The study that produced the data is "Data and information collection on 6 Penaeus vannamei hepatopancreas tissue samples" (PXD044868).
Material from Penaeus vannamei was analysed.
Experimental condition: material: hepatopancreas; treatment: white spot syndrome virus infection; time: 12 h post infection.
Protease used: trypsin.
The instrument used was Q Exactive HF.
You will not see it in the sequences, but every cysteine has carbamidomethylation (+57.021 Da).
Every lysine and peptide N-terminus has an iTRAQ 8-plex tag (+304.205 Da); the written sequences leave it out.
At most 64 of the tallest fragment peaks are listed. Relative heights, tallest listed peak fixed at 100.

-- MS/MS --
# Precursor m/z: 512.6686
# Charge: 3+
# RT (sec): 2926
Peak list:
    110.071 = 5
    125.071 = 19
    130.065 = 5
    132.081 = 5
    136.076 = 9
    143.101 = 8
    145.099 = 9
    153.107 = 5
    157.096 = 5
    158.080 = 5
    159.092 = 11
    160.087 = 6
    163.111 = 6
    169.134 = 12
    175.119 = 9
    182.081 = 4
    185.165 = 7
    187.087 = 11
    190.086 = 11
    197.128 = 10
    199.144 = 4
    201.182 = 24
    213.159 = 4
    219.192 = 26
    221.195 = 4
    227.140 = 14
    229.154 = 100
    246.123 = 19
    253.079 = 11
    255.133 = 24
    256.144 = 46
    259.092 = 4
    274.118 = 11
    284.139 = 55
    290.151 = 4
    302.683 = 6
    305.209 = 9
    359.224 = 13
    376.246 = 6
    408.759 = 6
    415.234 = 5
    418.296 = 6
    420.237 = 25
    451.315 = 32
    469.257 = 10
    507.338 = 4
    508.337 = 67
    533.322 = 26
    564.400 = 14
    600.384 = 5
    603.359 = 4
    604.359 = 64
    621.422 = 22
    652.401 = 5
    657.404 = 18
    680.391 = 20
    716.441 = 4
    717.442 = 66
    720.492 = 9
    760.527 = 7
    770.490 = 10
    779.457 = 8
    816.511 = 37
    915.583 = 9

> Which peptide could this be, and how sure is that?
#1 DIALVVLGK (prob. 99%)

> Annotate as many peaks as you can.
305.209,tag ion
420.237,b1
451.315,y1
508.337,y2
533.322,b2
604.359,b3
621.422,y3
717.442,b4
720.492,y4
816.511,b5
915.583,b6

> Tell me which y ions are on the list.
y1, y2, y3 and y4.

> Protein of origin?
Putative thiopurine S-methyltransferase (C7M84_021881, A0A3R7PXU5), residues 158 to 166.

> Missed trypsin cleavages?
No.